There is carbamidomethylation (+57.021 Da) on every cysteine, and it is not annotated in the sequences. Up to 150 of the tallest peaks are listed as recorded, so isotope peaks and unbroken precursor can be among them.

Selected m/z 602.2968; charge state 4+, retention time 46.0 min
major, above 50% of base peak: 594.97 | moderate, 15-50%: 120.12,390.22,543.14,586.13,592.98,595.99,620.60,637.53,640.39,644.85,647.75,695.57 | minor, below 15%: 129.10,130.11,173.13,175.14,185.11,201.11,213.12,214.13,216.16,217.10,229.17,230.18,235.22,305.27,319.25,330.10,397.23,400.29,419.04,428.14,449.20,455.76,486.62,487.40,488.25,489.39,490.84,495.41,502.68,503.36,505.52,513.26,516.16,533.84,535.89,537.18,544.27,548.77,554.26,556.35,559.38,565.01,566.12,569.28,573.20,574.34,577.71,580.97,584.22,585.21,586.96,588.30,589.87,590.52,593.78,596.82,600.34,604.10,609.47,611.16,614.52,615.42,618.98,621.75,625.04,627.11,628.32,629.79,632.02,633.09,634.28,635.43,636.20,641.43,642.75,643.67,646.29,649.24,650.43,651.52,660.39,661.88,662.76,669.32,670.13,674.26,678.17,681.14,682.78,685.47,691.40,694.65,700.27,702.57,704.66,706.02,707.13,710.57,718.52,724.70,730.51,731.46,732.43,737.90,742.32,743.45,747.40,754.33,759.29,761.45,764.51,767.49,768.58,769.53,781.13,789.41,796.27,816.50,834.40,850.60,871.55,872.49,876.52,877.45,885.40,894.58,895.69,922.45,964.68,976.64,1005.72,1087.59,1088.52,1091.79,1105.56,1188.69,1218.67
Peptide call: GREGLNDEFSLPSKDTGNVASGR
Estimated probability: 99%
Chemical formula: C99H160N32O38
Calculated monoisotopic mass: 2405.1571 Da
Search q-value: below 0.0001
Source protein: Transmembrane protein (TGME49_222300, S8GU09)
Residues: 466-488
Protein's organism: Toxoplasma gondii
Peak identities: 120.12 imm(F), 175.14 y1+, 319.25 y3+, 390.22 y4+, 400.29 b4+, 489.39 y5+, 513.26 b5+, 594.97 y12++, 640.39 b18+++, 651.52 y13++, 660.39 y7+, 742.32 b7+, 761.45 y8+, 871.55 b8+, 876.52 y9+, 877.45 y9+ 13C, 1087.59 b10-H2O+, 1105.56 b10+, 1188.69 y12+, 1218.67 b11+

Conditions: The sample material stems from Toxoplasma gondii. Protease for the digest: trypsin. The mass spectrometer used for acquisition was Orbitrap Eclipse. Fragment masses are of low resolution, good to about 0.5 m/z.